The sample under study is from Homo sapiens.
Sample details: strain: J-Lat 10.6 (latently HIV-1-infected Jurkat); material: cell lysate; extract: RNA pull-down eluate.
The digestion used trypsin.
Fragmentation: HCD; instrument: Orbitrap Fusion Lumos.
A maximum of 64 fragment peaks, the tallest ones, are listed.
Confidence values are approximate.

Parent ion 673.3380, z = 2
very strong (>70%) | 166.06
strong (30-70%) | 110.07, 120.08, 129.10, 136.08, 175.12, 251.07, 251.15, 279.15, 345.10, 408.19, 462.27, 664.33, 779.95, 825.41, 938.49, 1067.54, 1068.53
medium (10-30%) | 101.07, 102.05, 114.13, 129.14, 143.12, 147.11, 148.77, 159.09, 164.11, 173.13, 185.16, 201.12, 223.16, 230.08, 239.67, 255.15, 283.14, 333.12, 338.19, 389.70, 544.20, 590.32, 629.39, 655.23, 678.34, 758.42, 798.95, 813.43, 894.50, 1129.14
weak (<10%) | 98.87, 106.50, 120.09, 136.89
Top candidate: (fo)-HIEIFTDLSSR
Confidence: 85%
Molecular formula: C59H92N16O20
Theoretical neutral mass: 1344.6674 Da
Precursor error: -4.4 ppm
Intensity explained: 49%
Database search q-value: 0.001
Protein match: X-ray repair cross-complementing protein 5 (XRCC5, P13010)
Location: 131-141
Observed mass: 1344.661 Da
Peak identities:
immonium E: 102.05
immonium H: 110.07
immonium F: 120.08
b1: 166.06
int LS-CO: 173.13
y1: 175.12
int LS: 201.12
a2: 251.15
b2: 279.15
b3: 408.19
y4: 462.27
p-H2O^2: 664.33
y6: 678.34
y7: 825.41
y8: 938.49
y9: 1067.54